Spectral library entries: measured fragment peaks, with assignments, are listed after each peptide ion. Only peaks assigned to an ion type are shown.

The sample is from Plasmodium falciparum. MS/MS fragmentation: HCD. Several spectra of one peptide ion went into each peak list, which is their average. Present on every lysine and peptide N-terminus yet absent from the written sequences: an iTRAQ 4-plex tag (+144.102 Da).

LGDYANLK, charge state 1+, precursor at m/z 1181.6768
#1 (924.492 | 0.03) y7
#2 (891.471 | 0.04) b7
#3 (778.384 | 0.36) b6
#4 (752.442 | 0.10) y5
#5 (750.389 | 0.07) a6
#6 (664.341 | 0.32) b5
#7 (636.347 | 0.06) a5
#8 (593.304 | 0.40) b4
#9 (589.378 | 0.11) y4
#10 (565.309 | 0.17) a4
#11 (518.341 | 0.14) y3
#12 (430.241 | 1.00) b3
#13 (404.297 | 0.21) y2
#14 (349.150 | 0.04) int. YAN
#15 (291.214 | 0.23) y1
#16 (258.193 | 0.06) b1
#17 (230.199 | 0.05) a1
#18 (145.109 | 0.31) whole tag
#19 (136.076 | 0.05) imm Y
ID confidence: 99%

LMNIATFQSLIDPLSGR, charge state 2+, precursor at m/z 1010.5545
#1 (1404.751 | 0.04) y13
#2 (1333.711 | 0.02) y12
#3 (1232.661 | 0.02) y11
#4 (1085.596 | 0.02) y10
#5 (1063.571 | 0.01) b8
#6 (957.536 | 0.03) y9
#7 (917.505 | 0.01) b7-H2O
#8 (870.504 | 0.01) y8
#9 (788.445 | 0.02) b6
#10 (770.435 | 0.05) b6-H2O
#11 (757.419 | 0.01) y7
#12 (687.398 | 0.09) b5
#13 (644.337 | 0.03) y6
#14 (627.309 | 0.01) y6-NH3
#15 (616.361 | 0.20) b4
#16 (588.366 | 0.09) a4
#17 (529.309 | 1.00) y5
#18 (512.281 | 0.04) y5-NH3
#19 (511.299 | 0.03) y5-H2O
#20 (503.277 | 0.37) b3
#21 (475.282 | 0.05) a3
#22 (389.234 | 0.02) b2
#23 (319.172 | 0.02) y3
#24 (302.146 | 0.02) y3-NH3
#25 (258.193 | 0.05) b1
#26 (232.140 | 0.01) y2
#27 (230.198 | 0.02) a1
#28 (211.144 | 0.02) int. PL
#29 (183.149 | 0.03) int. PL-CO
#30 (175.119 | 0.03) y1
#31 (158.092 | 0.02) y1-NH3
#32 (145.109 | 0.08) whole tag
ID confidence: 99%

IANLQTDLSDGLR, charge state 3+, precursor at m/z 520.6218
#1 (900.498 | 0.04) b7
#2 (876.449 | 0.18) y8
#3 (775.401 | 0.14) y7
#4 (684.425 | 0.06) b5
#5 (660.373 | 0.26) y6
#6 (556.362 | 0.29) b4
#7 (547.288 | 0.43) y5
#8 (528.367 | 0.11) a4
#9 (443.277 | 1.00) b3
#10 (415.282 | 0.08) a3
#11 (345.227 | 0.67) y3
#12 (329.233 | 0.10) b2
#13 (328.201 | 0.04) y3-NH3
#14 (260.090 | 0.05) int. SDG
#15 (258.195 | 0.12) b1
#16 (230.200 | 0.06) a1
#17 (217.084 | 0.08) int. TD
#18 (201.125 | 0.09) int. LS
#19 (183.114 | 0.05) int. LS-H2O
#20 (175.120 | 0.25) y1
#21 (158.093 | 0.07) y1-NH3
#22 (145.109 | 0.22) whole tag
#23 (101.072 | 0.13) imm Q
ID confidence: 99%

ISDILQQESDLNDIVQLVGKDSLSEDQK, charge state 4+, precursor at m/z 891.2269
#1 (1273.642 | 0.05) b10
#2 (1088.587 | 0.09) y17^2
#3 (1071.580 | 0.05) b8
#4 (1065.522 | 0.05) y8
#5 (1031.568 | 0.06) y16^2
#6 (974.053 | 0.08) y15^2
#7 (950.489 | 0.11) y7
#8 (942.540 | 0.11) b7
#9 (917.511 | 0.27) y14^2
#10 (867.977 | 0.12) y13^2
#11 (859.468 | 0.13) y13-NH3^2
#12 (814.480 | 0.36) b6
#13 (803.949 | 0.16) y12^2
#14 (750.376 | 0.16) y5
#15 (747.407 | 0.18) y11^2
#16 (697.872 | 0.22) y10^2
#17 (686.421 | 0.63) b5
#18 (663.344 | 0.06) y4
#19 (573.337 | 1.00) b4
#20 (545.343 | 0.06) a4
#21 (534.300 | 0.13) y3
#22 (419.274 | 0.22) y2
#23 (402.247 | 0.36) y2-NH3
#24 (401.264 | 0.16) y2-H2O
#25 (343.162 | 0.09) int. DLN
#26 (341.218 | 0.04) int. IVQ
#27 (291.215 | 0.21) y1
#28 (270.181 | 0.07) int. LVG
#29 (258.194 | 0.04) b1
#30 (258.108 | 0.08) int. QE
#31 (242.150 | 0.04) int. LQ
#32 (240.098 | 0.08) int. QE-H2O
#33 (229.118 | 0.05) int. DI
#34 (228.135 | 0.06) int. LN
#35 (201.123 | 0.06) int. SL
#36 (157.097 | 0.07) int. VG
#37 (145.109 | 0.08) whole tag
#38 (129.102 | 0.05) int. VG-CO
ID confidence: 99%

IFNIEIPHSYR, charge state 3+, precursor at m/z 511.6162
#1 (901.458 | 0.04) y7
#2 (772.414 | 0.07) y6
#3 (761.436 | 0.21) b5
#4 (659.330 | 0.76) y5
#5 (642.304 | 0.07) y5-NH3
#6 (632.393 | 0.36) b4
#7 (604.398 | 0.14) a4
#8 (562.276 | 0.32) y4
#9 (545.250 | 0.06) y4-NH3
#10 (519.308 | 1.00) b3
#11 (491.312 | 0.11) a3
#12 (425.217 | 0.40) y3
#13 (407.203 | 0.10) y3-H2O
#14 (405.263 | 0.14) b2
#15 (375.204 | 0.04) int. FNI
#16 (338.184 | 0.08) y2
#17 (330.168 | 0.24) y5^2
#18 (322.152 | 0.05) int. PHS
#19 (321.161 | 0.07) y2-NH3
#20 (281.642 | 0.40) y4^2
#21 (272.636 | 0.10) y4-H2O^2
#22 (262.120 | 0.09) int. FN
#23 (258.195 | 0.43) b1
#24 (243.135 | 0.07) int. IE
#25 (235.120 | 0.58) int. PH
#26 (230.199 | 0.17) a1
#27 (228.135 | 0.06) int. NI
#28 (225.099 | 0.11) int. HS
#29 (215.140 | 0.08) int. IE-CO
#30 (207.125 | 0.12) int. PH-CO
#31 (200.140 | 0.07) int. NI-CO
#32 (175.120 | 0.38) y1
#33 (158.093 | 0.09) y1-NH3
#34 (145.109 | 0.57) whole tag
#35 (136.076 | 0.22) imm Y
#36 (110.072 | 0.32) imm H
ID confidence: 99%